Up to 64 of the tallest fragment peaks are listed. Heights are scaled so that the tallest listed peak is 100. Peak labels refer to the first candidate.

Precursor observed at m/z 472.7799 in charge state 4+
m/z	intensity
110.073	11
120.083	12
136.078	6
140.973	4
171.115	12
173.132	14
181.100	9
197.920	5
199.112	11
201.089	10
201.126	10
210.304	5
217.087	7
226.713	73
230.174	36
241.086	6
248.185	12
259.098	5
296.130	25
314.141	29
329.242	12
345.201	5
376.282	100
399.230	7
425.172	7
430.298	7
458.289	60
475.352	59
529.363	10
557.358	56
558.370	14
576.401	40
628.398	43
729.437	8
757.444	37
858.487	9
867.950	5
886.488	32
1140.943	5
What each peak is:
- y1, 376.282
- y2, 475.352
- y3, 576.401
- b1, 329.242
- b2, 458.289
- b3, 557.358
- b4, 628.398
- b5, 757.444
- b6, 886.488
- a2, 430.298
- a3, 529.363
- a5, 729.437
- a6, 858.487
- int VA, 171.115
- int TV-CO, 173.132
- int PT-H2O, 181.100
- int PT, 199.112
- int AE, 201.089
- int TV, 201.126
- int TD, 217.087
- int EE-H2O, 241.086
- int EE, 259.098
- int PTD-H2O, 296.130
- int PTD, 314.141
- cleaved tag, 230.174
- b3 isotope, 558.370
Plausible peptides:
  [TMT6plex]-VEVAEEPTDITVK[TMT6plex] (0.99)
Modifications: a TMT 6/10/11-plex tag on the N-terminus and a TMT 6/10/11-plex tag on K13 | Mass error: +15.8 ppm | Matched intensity: 81% | Backbone bonds with an ion: 9 of 12 | Measured neutral mass: 1887.090 Da | Stretches of unproven order: P7-I10

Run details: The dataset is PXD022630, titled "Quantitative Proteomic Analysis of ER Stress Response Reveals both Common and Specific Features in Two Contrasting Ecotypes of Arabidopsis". In terms of species, the sample is from Arabidopsis thaliana. Whole 9-day-old seedlings treated 12 h with 5 µg/mL tunicamycin or untreated; urea lysis, TCA precipitation, trypsin digestion, TMT labelling, high-pH reverse-phase fractionation, nanoLC-MS/MS on Q Exactive Plus. Sample details: material: whole seedlings. The sample was digested using trypsin. Fragmentation method: HCD.